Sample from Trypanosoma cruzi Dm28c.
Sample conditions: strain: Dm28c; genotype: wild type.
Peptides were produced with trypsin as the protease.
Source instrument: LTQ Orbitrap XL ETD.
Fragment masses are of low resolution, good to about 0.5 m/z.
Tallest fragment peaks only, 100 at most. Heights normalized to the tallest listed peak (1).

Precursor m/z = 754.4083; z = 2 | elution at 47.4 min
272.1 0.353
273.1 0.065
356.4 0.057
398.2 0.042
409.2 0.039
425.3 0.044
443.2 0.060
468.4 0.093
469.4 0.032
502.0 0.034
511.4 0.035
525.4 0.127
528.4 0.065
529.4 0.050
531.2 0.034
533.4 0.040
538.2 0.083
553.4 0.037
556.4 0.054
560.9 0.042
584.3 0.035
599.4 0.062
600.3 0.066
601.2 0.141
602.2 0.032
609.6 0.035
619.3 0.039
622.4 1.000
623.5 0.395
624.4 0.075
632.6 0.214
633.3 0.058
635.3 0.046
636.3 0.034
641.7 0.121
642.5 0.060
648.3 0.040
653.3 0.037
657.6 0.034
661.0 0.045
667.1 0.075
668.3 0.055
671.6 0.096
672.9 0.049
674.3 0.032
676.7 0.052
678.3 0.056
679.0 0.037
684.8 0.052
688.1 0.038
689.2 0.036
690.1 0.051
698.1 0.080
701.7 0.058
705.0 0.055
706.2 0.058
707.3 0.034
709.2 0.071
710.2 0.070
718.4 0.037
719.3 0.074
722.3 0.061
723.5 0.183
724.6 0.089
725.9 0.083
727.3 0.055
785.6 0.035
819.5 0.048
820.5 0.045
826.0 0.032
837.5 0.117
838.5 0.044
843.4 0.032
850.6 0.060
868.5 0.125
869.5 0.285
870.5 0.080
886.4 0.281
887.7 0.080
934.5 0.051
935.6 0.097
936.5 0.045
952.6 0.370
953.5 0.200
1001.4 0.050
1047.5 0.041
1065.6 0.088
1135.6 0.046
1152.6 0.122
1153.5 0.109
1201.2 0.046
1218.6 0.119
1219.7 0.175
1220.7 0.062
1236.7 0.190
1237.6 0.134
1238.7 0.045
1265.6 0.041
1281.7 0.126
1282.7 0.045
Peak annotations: y2 +PR 272.1; y4 +PV 468.4; y5 +G 525.4; y6 +P 622.4; y7 +T 723.5; y8 +N 837.5; y9 +D 952.6; y10 +L 1065.6; y11 +S 1152.6; y12 +E 1281.7; y12(2+) 641.7; y13(2+) +L 698.1; b4 443.2; b5 +L 556.4; b6 +D 671.6; b8 +NT 886.4; b12 1236.7; y8-H2O 819.5; y9-H2O 934.5; y9-NH3 935.6; y11-NH3 1135.6; y12-H2O(2+) 632.6; b4-H2O 425.3; b5-H2O 538.2; b8-H2O 868.5; b8-NH3 869.5; b12-H2O 1218.6; b12-NH3 1219.7; a5 528.4; y4 isotope 469.4; y6 isotope 623.5; y7 isotope 724.6; y8 isotope 838.5; b8-NH3 isotope 870.5; y9-NH3 isotope 936.5; y9 isotope 953.5; y11 isotope 1153.5; b12-NH3 isotope 1220.7; b12 isotope 1237.6; y12 isotope 1282.7
Putative peptide: LLESLDNTPGPVPR
Certainty: 99%
Mods: none; Theoretical neutral mass: 1506.8042 Da; Precursor error: -1.4 ppm; Intensity explained: 67%; Bonds covered: 11 of 13; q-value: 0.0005; From protein: Transaldolase (TCDM_08056, V5BHK0); Protein's organism: Trypanosoma cruzi; Observed mass: 1506.802 Da